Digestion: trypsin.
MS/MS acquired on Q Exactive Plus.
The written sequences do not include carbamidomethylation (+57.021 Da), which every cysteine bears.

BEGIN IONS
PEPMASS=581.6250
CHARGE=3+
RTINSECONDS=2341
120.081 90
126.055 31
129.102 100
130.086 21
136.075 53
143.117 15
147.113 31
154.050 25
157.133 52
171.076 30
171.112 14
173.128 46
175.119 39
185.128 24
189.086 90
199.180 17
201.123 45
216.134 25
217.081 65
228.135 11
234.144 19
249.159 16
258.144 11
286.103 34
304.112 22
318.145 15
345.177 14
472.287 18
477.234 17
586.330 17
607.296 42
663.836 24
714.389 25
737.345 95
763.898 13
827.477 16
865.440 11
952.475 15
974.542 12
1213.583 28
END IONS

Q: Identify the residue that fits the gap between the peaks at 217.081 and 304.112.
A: The spacing comes out at 87.031. That corresponds to serine (S), residue mass 87.032.

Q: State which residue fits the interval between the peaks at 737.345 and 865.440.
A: Observed difference: 128.095. Matching residue: lysine (K). Residue mass: 128.095.

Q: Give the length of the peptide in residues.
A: 16 residues.

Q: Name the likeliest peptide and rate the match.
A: SESLIGGFSKPYDQSK
Assignment confidence: 99%

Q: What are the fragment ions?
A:
| m/z | ion |
|---|---|
| 147.113 | y1 |
| 234.144 | y2 |
| 477.234 | y4 |
| 737.345 | y6 |
| 865.440 | y7 |
| 952.475 | y8 |
| 1213.583 | y11 |
| 607.296 | y11^2 |
| 663.836 | y12^2 |
| 763.898 | y14^2 |
| 217.081 | b2 |
| 304.112 | b3 |
| 129.102 | y1-H2O |
| 130.086 | y1-NH3 |
| 216.134 | y2-H2O |
| 345.177 | y3-NH3 |
| 286.103 | b3-H2O |
| 189.086 | a2 |
| 143.117 | internal IG-CO |
| 171.112 | internal IG |
| 173.128 | internal SL-CO |
| 201.123 | internal SL |
| 228.135 | internal IGG |
| 120.081 | imm F |
| 136.075 | imm Y |